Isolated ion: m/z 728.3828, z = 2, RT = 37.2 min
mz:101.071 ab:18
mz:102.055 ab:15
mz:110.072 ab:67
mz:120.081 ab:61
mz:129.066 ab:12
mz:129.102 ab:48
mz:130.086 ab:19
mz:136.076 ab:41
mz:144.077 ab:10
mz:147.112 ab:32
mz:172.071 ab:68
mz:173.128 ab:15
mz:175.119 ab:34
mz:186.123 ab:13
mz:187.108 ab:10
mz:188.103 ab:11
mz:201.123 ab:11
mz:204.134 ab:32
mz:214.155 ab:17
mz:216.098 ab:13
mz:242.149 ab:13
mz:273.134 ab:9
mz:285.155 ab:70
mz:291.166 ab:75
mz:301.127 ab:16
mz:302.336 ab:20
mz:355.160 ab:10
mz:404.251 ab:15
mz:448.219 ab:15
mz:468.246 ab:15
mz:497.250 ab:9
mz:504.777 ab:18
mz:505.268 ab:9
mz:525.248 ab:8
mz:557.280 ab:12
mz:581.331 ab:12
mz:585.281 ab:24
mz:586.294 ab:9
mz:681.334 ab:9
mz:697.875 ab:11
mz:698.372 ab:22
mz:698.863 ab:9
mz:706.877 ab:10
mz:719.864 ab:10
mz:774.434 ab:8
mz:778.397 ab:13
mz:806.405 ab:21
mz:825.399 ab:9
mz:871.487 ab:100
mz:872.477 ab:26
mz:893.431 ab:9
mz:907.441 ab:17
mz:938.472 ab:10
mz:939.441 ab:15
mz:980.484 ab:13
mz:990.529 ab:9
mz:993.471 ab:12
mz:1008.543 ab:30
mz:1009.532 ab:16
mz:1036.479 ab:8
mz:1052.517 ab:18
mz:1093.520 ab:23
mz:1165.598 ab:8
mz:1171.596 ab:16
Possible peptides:
#1 [Carbamyl]-QLYHPEQLISGK: 0.90
Modified residues: carbamylation on the N-terminus
Mass error: -0.5 ppm
Matched intensity: 67%
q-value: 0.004
Protein's organism: Giardia duodenalis
Fragment assignments:
imm. Q: 101.071
imm. E: 102.055
imm. H: 110.072
y1-H2O: 129.102
y1-NH3: 130.086
imm. Y: 136.076
a1: 144.077
y1: 147.112
b1: 172.071
int IS-CO: 173.128
y2-H2O: 186.123
y2-NH3: 187.108
int IS: 201.123
y2: 204.134
int QL-CO: 214.155
int QL: 242.149
int YH-CO: 273.134
b2: 285.155
y3: 291.166
int YH: 301.127
int PEQ: 355.160
y4: 404.251
b3: 448.219
int PEQL: 468.246
y9(2+): 504.777
a4: 557.280
int PEQLI: 581.331
b4: 585.281
precursor-NH3(2+): 719.864
y7: 774.434
y8: 871.487
y9-H2O: 990.529
y9: 1008.543
b8: 1052.517
b9: 1165.598

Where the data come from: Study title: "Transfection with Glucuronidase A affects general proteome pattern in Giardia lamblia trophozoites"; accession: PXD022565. The sample is from Giardia duodenalis assemblage B. Proteolysis was carried out with trypsin. Instrument: Q Exactive HF (fragmentation by HCD).